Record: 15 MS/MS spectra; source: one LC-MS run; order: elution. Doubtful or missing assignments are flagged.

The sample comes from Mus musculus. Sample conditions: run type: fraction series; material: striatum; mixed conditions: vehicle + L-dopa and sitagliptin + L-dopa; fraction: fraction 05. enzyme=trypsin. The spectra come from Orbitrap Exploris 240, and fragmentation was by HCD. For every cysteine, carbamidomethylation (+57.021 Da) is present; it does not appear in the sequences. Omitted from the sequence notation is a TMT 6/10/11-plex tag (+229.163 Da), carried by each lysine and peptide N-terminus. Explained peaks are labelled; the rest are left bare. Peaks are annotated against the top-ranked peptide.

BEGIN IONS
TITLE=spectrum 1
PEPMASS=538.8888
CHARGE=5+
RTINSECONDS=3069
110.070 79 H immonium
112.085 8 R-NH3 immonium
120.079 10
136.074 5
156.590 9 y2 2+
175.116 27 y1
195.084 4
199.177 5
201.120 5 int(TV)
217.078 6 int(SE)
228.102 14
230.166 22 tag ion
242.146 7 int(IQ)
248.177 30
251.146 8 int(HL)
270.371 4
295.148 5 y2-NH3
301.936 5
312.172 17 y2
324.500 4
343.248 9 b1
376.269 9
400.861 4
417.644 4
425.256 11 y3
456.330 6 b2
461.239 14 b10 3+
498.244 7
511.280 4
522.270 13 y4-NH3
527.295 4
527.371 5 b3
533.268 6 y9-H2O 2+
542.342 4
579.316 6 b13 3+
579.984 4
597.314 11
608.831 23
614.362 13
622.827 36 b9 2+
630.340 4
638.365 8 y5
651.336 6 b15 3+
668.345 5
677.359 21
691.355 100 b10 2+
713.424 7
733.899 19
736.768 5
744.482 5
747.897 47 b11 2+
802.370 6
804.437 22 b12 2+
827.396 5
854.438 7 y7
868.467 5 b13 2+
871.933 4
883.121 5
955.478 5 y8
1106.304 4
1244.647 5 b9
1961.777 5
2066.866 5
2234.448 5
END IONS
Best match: ILATEDRSEHLIQTDTVNLHR 0.99
Explained intensity: 65%
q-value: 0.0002
Protein match: Ras-related protein Rab-9A (Rab9a, Q9R0M6)
Residues: 172-192
Organism: Mus musculus
Precursor neutral mass: 2689.408 Da
Residues the ladder does not order: T4-E9, V17-N18

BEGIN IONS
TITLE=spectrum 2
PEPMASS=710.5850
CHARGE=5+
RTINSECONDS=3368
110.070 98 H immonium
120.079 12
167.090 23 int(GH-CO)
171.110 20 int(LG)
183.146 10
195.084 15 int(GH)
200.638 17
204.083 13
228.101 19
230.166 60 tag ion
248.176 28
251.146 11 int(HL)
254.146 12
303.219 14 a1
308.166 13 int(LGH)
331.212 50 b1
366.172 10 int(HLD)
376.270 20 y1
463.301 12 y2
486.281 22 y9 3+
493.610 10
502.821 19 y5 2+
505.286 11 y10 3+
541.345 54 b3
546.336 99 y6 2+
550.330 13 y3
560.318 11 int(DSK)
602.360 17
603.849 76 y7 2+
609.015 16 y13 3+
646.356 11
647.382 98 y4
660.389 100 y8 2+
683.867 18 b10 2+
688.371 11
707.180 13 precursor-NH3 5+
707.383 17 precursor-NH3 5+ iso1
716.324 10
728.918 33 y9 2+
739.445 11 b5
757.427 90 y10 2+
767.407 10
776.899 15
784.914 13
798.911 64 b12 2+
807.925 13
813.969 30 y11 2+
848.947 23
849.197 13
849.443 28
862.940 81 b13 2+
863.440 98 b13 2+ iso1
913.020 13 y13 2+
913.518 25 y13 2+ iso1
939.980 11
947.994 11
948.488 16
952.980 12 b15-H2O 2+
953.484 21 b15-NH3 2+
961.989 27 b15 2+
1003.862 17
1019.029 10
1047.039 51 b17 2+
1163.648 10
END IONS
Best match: TPLPTLNERDTEQPTLGHLDSKPSSK 0.99
Explained intensity: 80%
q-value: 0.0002
Protein match: Serine/threonine-protein kinase MARK2 (Mark2, Q05512)
Residues: 6-31
Organism: Mus musculus
Precursor neutral mass: 3547.889 Da
Residues the ladder does not order: P2-L3, P4-T5, L6-D10, T11-E12, P14-T15

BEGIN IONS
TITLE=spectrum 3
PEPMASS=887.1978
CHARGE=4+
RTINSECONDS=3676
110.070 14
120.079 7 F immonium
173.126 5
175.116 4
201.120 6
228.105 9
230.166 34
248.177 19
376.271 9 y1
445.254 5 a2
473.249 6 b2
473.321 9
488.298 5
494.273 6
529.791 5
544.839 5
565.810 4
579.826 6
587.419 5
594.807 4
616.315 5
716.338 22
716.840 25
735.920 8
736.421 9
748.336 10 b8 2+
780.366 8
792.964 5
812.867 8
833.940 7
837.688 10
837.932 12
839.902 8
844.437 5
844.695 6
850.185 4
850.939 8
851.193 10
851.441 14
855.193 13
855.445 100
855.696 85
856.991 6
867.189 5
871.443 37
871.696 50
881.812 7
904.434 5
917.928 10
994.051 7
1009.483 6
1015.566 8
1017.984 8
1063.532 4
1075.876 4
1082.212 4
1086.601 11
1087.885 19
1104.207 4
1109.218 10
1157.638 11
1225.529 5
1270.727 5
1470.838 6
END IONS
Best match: NEM[Oxidation]NCKEDQFQLSLLAAM[Oxidation]GNTQRK 0.60
Precursor neutral mass: 3544.762 Da

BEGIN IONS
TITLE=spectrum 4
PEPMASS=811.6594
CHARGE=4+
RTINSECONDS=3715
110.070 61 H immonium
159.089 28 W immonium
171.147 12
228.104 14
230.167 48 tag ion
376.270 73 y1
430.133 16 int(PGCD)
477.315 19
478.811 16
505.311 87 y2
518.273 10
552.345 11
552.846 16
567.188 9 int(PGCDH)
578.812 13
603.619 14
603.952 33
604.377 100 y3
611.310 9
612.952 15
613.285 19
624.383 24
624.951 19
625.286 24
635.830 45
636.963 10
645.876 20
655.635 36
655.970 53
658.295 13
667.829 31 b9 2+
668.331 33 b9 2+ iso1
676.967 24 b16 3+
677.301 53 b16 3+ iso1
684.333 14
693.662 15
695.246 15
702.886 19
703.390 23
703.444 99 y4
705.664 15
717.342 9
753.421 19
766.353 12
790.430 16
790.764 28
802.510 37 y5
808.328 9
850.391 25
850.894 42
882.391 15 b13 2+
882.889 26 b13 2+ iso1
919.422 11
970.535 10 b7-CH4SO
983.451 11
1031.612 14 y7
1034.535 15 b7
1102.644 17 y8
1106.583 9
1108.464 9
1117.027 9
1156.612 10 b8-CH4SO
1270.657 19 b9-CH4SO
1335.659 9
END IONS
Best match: M[Oxidation]RGETTLWNPGCDHAGIATQVVVEK 0.90
Explained intensity: 52%
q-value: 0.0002
Protein match: Valine--tRNA ligase (Vars1, Q9Z1Q9)
Residues: 369-393
Organism: Mus musculus
Precursor neutral mass: 3242.608 Da
Residues the ladder does not order: M1-L7, W8-N9, P10-D13, H14-G16, T19-Q20

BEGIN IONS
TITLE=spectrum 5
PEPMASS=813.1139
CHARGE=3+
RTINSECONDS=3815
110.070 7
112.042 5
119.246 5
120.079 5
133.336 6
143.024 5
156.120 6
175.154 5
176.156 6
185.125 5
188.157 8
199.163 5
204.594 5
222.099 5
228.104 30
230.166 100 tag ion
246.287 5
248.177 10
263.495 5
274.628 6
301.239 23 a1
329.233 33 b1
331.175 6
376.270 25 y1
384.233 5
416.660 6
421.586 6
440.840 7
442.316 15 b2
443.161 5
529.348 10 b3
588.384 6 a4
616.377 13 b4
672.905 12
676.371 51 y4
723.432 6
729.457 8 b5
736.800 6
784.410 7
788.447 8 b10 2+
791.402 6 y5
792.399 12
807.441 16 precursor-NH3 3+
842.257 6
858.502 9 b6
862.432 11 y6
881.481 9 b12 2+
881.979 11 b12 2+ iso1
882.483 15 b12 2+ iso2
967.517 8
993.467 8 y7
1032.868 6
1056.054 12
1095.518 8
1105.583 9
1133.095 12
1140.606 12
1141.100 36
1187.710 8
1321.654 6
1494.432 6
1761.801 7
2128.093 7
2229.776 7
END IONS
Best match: VISSIEQKTMADGNEK 0.99
Explained intensity: 51%
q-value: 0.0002
Protein match: 14-3-3 protein eta (Ywhah, P68510)
Residues: 62-77
Organism: Mus musculus
Precursor neutral mass: 2436.320 Da
Residues the ladder does not order: Q7-T9, G13-E15

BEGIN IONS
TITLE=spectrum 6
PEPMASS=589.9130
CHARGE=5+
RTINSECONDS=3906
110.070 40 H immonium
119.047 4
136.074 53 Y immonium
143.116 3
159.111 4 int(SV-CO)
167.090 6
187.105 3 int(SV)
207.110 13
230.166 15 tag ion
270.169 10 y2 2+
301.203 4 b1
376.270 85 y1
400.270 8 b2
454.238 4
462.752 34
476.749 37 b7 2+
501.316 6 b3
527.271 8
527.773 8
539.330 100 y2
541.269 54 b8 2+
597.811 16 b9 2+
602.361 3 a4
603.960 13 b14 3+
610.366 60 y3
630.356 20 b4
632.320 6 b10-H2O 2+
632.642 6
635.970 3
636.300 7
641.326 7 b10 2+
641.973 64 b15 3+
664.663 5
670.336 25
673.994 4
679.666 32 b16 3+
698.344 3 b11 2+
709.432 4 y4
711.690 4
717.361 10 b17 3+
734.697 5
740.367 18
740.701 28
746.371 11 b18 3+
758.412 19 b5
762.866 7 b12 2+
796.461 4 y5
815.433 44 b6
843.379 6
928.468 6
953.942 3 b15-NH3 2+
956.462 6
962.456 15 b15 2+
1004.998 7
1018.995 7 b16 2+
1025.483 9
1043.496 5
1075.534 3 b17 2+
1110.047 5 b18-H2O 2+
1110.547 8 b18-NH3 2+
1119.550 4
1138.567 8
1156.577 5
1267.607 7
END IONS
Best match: AVTEQGHELSNEERNLLSVAYK 0.99
Explained intensity: 76%
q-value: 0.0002
Protein match: 14-3-3 protein beta/alpha (Ywhab, Q9CQV8)
Residues: 30-51
Organism: Mus musculus
Precursor neutral mass: 2944.529 Da
Residues the ladder does not order: E13-R14

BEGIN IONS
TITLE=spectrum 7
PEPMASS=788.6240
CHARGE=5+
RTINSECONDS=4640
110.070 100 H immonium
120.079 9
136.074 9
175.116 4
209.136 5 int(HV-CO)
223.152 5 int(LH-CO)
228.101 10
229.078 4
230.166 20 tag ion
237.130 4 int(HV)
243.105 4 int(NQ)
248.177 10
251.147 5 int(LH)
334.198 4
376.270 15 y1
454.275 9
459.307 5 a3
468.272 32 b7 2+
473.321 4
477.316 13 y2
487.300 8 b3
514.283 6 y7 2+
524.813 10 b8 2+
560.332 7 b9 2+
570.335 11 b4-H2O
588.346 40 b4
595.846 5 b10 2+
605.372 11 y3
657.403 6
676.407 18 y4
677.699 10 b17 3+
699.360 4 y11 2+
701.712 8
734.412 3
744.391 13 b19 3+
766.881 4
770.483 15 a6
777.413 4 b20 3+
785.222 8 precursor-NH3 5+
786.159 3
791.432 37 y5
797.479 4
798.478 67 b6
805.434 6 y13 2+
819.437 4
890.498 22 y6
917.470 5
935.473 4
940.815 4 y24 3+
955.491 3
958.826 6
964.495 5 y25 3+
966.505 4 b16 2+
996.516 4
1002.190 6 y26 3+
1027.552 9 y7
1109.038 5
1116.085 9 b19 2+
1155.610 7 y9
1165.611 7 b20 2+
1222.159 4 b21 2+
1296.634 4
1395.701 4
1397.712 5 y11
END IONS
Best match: SGLTPLHLAAQEDRVNVAEVLVNQGAHVDAQTK 0.99
Explained intensity: 81%
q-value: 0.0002
Protein match: Ankyrin-3 (Ank3, G5E8K5)
Residues: 679-711
Organism: Mus musculus
Precursor neutral mass: 3938.084 Da
Residues the ladder does not order: S1-L3, P5-L6, Q11-N16, A18-E19, N23-Q24, G25-A26

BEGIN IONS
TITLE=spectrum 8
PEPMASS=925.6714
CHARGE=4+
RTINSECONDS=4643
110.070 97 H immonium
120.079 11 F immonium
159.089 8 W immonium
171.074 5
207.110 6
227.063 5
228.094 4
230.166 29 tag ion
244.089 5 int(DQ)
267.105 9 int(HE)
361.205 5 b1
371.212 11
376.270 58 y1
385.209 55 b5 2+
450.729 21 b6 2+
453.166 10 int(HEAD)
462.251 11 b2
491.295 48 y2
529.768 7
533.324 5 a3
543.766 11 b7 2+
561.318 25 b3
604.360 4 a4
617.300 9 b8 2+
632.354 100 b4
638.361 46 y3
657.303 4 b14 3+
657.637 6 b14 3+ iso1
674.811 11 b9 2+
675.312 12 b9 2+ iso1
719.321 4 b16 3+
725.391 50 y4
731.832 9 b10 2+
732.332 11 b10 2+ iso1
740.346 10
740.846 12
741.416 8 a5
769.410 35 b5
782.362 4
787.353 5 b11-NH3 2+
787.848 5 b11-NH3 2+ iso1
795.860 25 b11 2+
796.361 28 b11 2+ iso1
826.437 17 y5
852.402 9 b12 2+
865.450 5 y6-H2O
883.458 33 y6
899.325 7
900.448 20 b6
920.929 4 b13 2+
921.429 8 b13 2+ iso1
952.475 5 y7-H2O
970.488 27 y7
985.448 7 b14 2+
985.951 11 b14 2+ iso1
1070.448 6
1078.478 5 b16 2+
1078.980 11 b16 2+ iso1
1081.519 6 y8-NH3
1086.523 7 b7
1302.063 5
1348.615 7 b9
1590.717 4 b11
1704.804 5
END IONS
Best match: MTVAHMWFDNQIHEADTTEDQSGTSFDK 0.99
Explained intensity: 92%
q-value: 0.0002
Protein match: Sodium/potassium-transporting ATPase subunit alpha-3 (Atp1a3, Q6PIC6)
Residues: 376-403
Organism: Mus musculus
Precursor neutral mass: 3698.656 Da
Residues the ladder does not order: A15-D16, T17-Q21

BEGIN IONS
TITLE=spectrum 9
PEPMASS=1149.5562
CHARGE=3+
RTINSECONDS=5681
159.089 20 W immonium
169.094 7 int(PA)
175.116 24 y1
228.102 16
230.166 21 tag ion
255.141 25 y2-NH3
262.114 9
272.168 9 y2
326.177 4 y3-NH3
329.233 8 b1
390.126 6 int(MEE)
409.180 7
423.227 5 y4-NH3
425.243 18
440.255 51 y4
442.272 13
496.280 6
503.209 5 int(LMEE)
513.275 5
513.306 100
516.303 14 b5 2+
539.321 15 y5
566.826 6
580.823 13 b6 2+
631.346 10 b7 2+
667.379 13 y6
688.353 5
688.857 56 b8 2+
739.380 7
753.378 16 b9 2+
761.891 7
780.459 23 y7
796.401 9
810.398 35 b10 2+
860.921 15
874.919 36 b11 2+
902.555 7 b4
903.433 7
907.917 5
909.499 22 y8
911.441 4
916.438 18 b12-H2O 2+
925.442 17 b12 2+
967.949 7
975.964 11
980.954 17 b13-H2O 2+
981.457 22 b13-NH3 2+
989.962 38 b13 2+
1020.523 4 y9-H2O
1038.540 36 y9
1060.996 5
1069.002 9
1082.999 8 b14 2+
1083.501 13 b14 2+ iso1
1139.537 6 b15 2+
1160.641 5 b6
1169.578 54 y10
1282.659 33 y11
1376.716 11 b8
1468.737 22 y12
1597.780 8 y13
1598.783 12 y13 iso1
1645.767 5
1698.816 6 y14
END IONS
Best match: VSKEEETDENETEWLMEEIQVPAPR 0.99
Explained intensity: 74%
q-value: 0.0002
Protein match: Cation-independent mannose-6-phosphate receptor (Igf2r, Q07113)
Residues: 2346-2370
Organism: Mus musculus
Precursor neutral mass: 3445.647 Da
Residues the ladder does not order: S2-E4, P22-A23

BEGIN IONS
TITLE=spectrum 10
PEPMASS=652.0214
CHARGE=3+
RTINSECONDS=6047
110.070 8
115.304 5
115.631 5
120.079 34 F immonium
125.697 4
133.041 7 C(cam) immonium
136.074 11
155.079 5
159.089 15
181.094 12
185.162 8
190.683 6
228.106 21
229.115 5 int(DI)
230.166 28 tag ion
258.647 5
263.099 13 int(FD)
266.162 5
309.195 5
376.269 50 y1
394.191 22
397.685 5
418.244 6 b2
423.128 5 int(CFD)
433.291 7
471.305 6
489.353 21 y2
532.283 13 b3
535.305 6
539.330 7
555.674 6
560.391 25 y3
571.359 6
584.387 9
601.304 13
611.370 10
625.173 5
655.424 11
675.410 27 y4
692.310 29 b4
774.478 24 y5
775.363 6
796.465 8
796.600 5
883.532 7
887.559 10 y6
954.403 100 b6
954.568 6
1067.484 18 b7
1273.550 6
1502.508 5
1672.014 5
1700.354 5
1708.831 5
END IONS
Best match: STNCFDIIVDAIK 0.99
Explained intensity: 59%
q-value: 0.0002
Protein match: Kelch repeat and BTB domain-containing protein 3 (Kbtbd3, Q8BHI4)
Residues: 260-272
Organism: Mus musculus
Precursor neutral mass: 1953.042 Da
Residues the ladder does not order: S1-T2, F5-D6

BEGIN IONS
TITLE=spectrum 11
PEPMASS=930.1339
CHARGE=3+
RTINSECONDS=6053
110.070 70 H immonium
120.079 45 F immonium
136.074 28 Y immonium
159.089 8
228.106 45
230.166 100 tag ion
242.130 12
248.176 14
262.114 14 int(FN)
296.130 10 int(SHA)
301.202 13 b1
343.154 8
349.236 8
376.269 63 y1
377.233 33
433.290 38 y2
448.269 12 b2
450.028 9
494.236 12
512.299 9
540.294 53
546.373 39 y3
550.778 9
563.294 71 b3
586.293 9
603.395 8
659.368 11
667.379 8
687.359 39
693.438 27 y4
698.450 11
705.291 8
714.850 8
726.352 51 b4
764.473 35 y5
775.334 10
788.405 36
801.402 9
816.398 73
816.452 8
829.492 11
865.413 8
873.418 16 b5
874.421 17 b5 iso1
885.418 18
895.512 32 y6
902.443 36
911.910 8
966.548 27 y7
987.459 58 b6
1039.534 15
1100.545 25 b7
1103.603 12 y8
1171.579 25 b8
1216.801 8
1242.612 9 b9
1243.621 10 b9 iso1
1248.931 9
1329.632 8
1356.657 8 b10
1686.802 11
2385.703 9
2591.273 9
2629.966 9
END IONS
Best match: AFDYFNLAANAGNSHAMAFLGK 0.99
Explained intensity: 58%
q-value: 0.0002
Protein match: Protein sel-1 homolog 1 (Sel1l, Q9Z2G6)
Residues: 393-414
Organism: Mus musculus
Precursor neutral mass: 2787.380 Da
Residues the ladder does not order: A11-S14

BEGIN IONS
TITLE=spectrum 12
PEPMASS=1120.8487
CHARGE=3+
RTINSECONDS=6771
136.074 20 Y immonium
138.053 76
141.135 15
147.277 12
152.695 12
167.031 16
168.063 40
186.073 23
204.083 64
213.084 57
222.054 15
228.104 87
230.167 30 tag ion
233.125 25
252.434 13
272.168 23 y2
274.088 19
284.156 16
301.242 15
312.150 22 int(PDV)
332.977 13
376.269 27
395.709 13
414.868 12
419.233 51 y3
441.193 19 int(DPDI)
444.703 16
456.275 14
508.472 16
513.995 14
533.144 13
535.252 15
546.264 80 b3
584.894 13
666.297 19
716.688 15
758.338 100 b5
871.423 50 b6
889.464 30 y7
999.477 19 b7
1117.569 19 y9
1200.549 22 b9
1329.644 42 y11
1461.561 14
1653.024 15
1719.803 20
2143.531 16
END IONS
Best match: NSDPDIQSNMPDVPYEPDLDIEIDFPR 0.90
Explained intensity: 41%
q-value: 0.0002
Protein match: Zinc finger MYM-type protein 2 (Zmym2, Q9CU65)
Residues: 985-1011
Organism: Mus musculus
Precursor neutral mass: 3359.524 Da
Residues the ladder does not order: N1-D3, P4-D5, S8-N9, M10-E16, P17-D18, L19-D20, I21-D24, P26-R27

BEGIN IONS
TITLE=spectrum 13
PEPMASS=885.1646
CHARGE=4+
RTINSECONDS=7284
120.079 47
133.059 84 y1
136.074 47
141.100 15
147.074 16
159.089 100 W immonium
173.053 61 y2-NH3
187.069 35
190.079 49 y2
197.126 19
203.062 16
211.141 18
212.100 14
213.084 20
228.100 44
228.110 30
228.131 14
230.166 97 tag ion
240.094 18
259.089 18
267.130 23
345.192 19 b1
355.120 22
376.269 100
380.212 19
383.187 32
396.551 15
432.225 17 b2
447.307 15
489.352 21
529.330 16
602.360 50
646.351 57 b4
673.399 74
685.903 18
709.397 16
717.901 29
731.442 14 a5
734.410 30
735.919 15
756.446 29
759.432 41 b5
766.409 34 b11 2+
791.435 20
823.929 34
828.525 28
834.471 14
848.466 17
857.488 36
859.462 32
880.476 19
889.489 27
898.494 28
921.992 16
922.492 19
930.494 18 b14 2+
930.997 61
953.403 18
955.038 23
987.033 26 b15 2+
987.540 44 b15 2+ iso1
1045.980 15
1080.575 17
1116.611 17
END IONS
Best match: DSTLIM[Oxidation]QLLRDNLTLWTSDQQDEEAGEGN 0.90
Explained intensity: 33%
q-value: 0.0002
Protein match: 14-3-3 protein eta (Ywhah, P68510)
Residues: 218-246
Organism: Mus musculus
Precursor neutral mass: 3536.629 Da
Residues the ladder does not order: T3-L4, M6-D11, N12-T14, W16-E27

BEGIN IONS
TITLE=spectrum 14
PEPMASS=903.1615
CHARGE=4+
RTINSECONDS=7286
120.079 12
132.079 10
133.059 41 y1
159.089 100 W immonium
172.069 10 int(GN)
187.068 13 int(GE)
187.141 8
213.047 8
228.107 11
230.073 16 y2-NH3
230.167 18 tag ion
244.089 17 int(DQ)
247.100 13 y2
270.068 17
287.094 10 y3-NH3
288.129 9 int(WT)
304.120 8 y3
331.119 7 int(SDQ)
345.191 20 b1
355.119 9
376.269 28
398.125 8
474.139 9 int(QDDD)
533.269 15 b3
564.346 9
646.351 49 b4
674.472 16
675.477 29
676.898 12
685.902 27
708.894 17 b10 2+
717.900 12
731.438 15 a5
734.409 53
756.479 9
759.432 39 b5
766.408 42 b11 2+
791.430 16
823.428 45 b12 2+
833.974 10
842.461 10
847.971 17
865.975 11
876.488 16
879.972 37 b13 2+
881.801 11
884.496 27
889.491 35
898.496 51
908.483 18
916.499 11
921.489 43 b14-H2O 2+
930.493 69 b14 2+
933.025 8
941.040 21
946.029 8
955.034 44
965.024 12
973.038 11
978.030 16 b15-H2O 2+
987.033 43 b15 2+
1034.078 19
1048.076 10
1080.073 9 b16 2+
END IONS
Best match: DSTLIM[Oxidation]QLLRDNLTLWTSDQQDDDGGEGNN 0.90
Explained intensity: 53%
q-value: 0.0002
Protein match: 14-3-3 protein gamma (Ywhag, P61982)
Residues: 218-247
Organism: Mus musculus
Precursor neutral mass: 3608.617 Da
Residues the ladder does not order: S2-T3, M6-R10, T17-E27

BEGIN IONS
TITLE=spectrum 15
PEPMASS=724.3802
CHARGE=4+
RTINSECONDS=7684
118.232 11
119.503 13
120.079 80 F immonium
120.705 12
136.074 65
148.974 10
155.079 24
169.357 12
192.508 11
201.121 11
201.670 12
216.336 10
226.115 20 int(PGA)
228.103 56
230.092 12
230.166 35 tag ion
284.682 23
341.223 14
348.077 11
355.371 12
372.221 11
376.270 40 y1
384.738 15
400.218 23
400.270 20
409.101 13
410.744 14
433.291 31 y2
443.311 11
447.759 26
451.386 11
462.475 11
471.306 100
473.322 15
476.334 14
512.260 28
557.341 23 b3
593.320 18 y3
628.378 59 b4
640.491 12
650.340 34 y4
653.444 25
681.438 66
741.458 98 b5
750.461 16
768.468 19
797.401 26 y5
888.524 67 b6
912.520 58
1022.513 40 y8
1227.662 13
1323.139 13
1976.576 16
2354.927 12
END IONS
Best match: VLDALFPCVQGGTTAIPGAFGCGK 0.90
Explained intensity: 39%
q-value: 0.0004
Protein match: V-type proton ATPase catalytic subunit A (Atp6v1a, P50516)
Residues: 233-256
Organism: Mus musculus
Precursor neutral mass: 2893.492 Da
Residues the ladder does not order: V1-D3, P7-I16, P17-A19